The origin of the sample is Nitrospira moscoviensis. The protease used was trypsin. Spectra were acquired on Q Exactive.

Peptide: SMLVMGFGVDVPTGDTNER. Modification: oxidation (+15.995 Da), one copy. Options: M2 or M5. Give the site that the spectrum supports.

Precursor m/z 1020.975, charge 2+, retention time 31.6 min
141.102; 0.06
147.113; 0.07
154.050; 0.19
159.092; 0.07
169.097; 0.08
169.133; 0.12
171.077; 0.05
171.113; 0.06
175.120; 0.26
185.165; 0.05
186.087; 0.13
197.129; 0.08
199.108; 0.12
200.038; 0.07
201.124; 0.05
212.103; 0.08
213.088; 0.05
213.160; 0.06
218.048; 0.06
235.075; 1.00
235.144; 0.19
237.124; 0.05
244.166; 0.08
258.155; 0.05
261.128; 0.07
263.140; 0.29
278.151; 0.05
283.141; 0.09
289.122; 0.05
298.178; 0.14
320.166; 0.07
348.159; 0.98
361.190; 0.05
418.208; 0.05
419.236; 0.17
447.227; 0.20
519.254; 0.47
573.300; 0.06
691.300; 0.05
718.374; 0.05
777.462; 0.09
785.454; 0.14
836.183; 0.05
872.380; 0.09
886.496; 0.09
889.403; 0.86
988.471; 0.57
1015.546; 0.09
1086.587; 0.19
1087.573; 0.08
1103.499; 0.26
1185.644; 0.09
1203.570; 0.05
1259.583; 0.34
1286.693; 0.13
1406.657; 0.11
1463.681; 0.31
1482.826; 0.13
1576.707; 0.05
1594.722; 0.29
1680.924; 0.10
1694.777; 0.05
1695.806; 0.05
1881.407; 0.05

Site: M2. Peptide: SM(ox)LVMGFGVDVPTGDTNER. Agreement with b2 at 235.075, b3 at 348.159 and y15 at 1594.722 is found for M2 but not for M5.

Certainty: high
Peaks accounted for:
b2 235.075
b3 348.159
y8 889.403
y9 988.471
y4 519.254
y12 1259.583
y14 1463.681
y15 1594.722
y10 1103.499
y1 175.120
b4 447.227
a4 419.236
internal VPT 298.178
internal VP-CO 169.133
internal PT 199.108
y13 1406.657
y8-NH3 872.380
internal VP 197.129
a3 320.166
internal M(ox)L 261.128
internal LV 213.160
internal PT-CO 171.113
y3 418.208
internal GFGV 361.190
internal LV-CO 185.165
b2-CH4SO 171.077
y6 691.300
y15-H2O 1576.707